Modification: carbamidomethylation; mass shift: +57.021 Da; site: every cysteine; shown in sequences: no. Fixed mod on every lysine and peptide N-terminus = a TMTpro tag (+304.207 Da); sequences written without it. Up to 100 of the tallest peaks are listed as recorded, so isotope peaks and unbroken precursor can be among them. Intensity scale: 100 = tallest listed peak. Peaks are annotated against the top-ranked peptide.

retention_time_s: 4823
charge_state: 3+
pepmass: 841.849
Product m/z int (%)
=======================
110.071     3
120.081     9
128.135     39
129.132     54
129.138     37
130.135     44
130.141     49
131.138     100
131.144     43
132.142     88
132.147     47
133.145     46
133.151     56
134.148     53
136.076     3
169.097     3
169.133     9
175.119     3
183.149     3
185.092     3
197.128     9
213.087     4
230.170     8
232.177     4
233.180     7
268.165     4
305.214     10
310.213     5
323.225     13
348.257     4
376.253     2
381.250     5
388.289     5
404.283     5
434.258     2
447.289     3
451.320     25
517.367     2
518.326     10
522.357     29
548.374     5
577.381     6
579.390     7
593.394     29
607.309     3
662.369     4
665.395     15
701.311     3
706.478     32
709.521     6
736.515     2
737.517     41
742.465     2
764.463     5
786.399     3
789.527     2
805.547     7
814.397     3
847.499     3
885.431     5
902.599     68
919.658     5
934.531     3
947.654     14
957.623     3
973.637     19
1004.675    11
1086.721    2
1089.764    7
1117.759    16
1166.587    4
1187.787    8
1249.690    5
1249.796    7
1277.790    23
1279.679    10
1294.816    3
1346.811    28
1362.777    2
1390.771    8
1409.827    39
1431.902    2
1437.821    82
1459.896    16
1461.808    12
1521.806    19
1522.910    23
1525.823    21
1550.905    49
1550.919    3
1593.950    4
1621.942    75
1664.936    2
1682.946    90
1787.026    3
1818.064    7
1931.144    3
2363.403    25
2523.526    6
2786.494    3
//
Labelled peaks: y(1) +K at 451.320 | y(2) +A at 522.357 | y(3) +A at 593.394 | y(4) +L at 706.478 | y(5) +V at 805.547 | y(6) +P at 902.599 | y(7) +A at 973.637 | y(8) +I at 1086.721 | y(14) at 1787.026 | b(1) +K at 737.517 | b(3) +PI at 947.654 | b(4) +G at 1004.675 | b(5) +L at 1117.759 | b(6) +C at 1277.790 | b(7) +C at 1437.821 | b(8) +I at 1550.905 | b(9) +A at 1621.942 | b(11) +PV at 1818.064 | b(12) +L at 1931.144 | a(1) at 709.521 | a(3) at 919.658 | a(5) at 1089.764 | a(6) at 1249.796 | a(7) at 1409.827 | a(8) at 1522.910 | a(9) at 1593.950 | prec at 2523.526 | int AP at 169.097 | int PV-CO at 169.133 | int PV at 197.128 | int PIG at 268.165 | int PVL at 310.213 | int PIGL at 381.250 | int PIGLCC at 701.311 | whole tag at 305.214 | tag reporter at 128.135 | tag reporter at 129.132 | tag reporter at 129.138 | tag reporter at 130.135 | tag reporter at 130.141 | tag reporter at 131.138 | tag reporter at 131.144 | tag reporter at 132.142 | tag reporter at 132.147 | tag reporter at 133.145 | tag reporter at 133.151 | tag reporter at 134.148
Top hit: KPIGLCCIAPVLAAK - 0.99
PTMs: only the fixed ones
Formula: C96[13C]21H202N22[15N]6O27S2
Calculated mass: 2522.5262 Da
Intensity explained: 76%
Bonds covered: 13 of 14
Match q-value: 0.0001
Neutral mass: 2522.525 Da

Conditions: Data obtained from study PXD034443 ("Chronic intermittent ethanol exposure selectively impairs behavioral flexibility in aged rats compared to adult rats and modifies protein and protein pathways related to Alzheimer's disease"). Organism(s): Rattus norvegicus. Sample conditions: material: hippocampus; time: aged (70 weeks old at start); tmt mix: ethanol gavage and water gavage rats; fraction: 3. The peptides result from digestion with trypsin. What were the spectra measured on? Q Exactive HF.